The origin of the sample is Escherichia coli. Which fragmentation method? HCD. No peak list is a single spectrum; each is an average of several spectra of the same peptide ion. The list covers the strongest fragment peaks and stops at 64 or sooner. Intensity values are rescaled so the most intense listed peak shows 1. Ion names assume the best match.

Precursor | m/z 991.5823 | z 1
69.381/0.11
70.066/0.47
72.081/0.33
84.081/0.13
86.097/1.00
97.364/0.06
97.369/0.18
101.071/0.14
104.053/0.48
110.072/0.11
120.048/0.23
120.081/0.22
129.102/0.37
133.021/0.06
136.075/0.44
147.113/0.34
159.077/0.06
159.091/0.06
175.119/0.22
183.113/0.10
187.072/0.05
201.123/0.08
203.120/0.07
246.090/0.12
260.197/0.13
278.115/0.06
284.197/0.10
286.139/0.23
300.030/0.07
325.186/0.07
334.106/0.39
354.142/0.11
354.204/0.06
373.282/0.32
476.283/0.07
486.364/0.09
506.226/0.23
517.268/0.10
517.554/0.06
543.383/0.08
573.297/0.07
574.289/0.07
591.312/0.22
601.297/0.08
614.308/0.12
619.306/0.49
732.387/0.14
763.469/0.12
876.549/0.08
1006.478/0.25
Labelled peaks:
  147.11 y1
  260.20 y2
  373.28 y3
  486.36 y4
  543.38 y5
  763.47 y7
  876.55 y8
  286.14 b3
  506.23 b5
  619.31 b6
  732.39 b7
  129.10 y1-H2O
  601.30 b6-H2O
  201.12 a2
  591.31 a6
  278.12 internal-GYG
  284.20 internal-GLL
  84.08 K-NH3 immonium
  86.10 L/I immonium
  136.08 Y immonium
Call: DLGYGLLLK
Confidence: 0.99
Modifications: none; Formula: C47H78N10O13; Theoretical neutral mass: 990.5750 Da; Explained intensity: 51%; Bond coverage: 8 of 8; Taxon: Escherichia coli